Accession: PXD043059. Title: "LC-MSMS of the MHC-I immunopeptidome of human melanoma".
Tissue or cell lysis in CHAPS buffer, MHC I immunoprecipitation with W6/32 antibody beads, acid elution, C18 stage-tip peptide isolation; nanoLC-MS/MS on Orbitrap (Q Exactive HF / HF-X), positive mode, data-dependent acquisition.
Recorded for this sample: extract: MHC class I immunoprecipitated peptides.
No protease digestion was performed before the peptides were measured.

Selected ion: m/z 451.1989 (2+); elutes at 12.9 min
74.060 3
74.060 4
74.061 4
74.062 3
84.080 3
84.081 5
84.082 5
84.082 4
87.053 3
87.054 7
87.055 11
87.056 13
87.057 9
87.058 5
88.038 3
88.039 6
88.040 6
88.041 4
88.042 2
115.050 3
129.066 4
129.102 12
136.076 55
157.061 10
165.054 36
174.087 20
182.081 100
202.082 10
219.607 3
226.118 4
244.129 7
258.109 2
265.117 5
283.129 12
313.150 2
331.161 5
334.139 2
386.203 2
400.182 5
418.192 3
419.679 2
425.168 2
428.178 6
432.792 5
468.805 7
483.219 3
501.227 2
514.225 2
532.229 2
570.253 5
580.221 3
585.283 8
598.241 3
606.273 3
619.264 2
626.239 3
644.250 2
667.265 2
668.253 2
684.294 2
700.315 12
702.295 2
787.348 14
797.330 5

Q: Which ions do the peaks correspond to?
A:
182.081: y1
283.129: y2
585.283: y5
700.315: y6
787.348: y7
202.082: b2
619.264: b6
265.117: y2-18
428.178: b4-17
514.225: b5-18
258.109: b5-17(2+)
87.055: a1
174.087: a2
244.129: int. DK
313.150: int. SDK-18
331.161: int. SDK
418.192: int. SDKS
74.060: T immonium
84.081: K-17 immonium
88.039: D immonium
136.076: Y immonium

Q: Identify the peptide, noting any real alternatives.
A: NSDKSSTY, probability 99%

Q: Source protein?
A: Cathepsin D (CTSD, P07339), residues 124 to 131.

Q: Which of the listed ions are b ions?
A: b2 and b6.

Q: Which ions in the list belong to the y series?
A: y1, y2, y5, y6 and y7.